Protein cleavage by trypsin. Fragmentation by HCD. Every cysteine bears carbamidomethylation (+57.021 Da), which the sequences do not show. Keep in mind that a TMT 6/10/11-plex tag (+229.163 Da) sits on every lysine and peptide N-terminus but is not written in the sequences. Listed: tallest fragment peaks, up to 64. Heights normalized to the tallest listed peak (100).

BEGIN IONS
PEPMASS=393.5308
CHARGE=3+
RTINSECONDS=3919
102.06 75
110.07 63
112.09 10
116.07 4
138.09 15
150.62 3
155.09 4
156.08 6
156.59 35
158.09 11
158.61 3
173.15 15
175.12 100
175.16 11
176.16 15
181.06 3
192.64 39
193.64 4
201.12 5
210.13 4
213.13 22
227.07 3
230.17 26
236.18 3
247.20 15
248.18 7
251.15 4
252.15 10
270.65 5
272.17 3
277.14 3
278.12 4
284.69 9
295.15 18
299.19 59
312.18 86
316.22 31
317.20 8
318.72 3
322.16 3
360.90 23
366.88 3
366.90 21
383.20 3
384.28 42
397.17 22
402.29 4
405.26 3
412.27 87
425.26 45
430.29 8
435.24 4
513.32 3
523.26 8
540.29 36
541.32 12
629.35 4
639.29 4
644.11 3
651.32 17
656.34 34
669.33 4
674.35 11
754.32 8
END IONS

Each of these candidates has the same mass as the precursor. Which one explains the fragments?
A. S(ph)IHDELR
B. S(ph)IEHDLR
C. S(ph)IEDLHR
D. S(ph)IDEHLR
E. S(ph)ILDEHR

C

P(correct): 0.99
Annotation: 102.06 imm E | 110.07 imm H | 112.09 imm R-NH3 | 156.59 y2++ | 158.09 y1-NH3 | 175.12 y1 | 213.13 y3++ | 230.17 tag ion | 251.15 int(LH) | 270.65 y4++ | 295.15 y2-NH3 | 312.18 y2 | 397.17 b1 | 412.27 b2-H3PO4 | 425.26 y3 | 523.26 y4-NH3 | 540.29 y4 | 541.32 b3-H3PO4 | 639.29 b3 | 651.32 y5-H2O | 656.34 b4-H3PO4 | 669.33 y5 | 754.32 b4